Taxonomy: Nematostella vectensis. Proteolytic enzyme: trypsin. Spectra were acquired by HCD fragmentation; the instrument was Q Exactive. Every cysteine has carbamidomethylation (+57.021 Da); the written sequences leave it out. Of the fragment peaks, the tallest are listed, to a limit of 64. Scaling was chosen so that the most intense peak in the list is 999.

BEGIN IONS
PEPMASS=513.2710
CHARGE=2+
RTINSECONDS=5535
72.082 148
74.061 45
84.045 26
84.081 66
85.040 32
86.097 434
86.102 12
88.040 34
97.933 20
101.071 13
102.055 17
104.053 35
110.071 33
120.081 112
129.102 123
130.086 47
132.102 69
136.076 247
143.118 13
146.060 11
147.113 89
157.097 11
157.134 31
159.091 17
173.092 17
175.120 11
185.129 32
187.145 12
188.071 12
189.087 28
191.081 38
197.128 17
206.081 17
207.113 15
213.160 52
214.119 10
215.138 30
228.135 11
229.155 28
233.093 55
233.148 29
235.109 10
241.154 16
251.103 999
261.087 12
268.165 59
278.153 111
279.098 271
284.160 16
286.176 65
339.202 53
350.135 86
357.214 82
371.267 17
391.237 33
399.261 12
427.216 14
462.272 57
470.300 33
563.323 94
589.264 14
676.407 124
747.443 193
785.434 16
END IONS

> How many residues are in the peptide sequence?
It contains 9 residues.

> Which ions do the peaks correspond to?
y1 at 147.113; y2 at 278.153; y3 at 391.237; y4 at 462.272; y5 at 563.323; y6 at 676.407; y7 at 747.443; b2 at 279.098; b3 at 350.135; y1-H2O at 129.102; y1-NH3 at 130.086; b2-H2O at 261.087; a1 at 88.040; a2 at 251.103; AL-CO internal at 157.134; TA internal at 173.092; AL internal at 185.129; LT-CO internal at 187.145; LT-H2O internal at 197.128; YA-CO internal at 207.113; LT internal at 215.138; YA internal at 235.109; ALT-H2O internal at 268.165; ALT internal at 286.176; ALTA internal at 357.214; LTAI internal at 399.261; Imm-T at 74.061; Imm-K-NH3 at 84.081; Imm-L/I at 86.097; Imm-M at 104.053; Imm-Y at 136.076

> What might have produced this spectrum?
1. DYALTAIMK | confident, 99%

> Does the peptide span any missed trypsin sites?
Missed cleavages: none.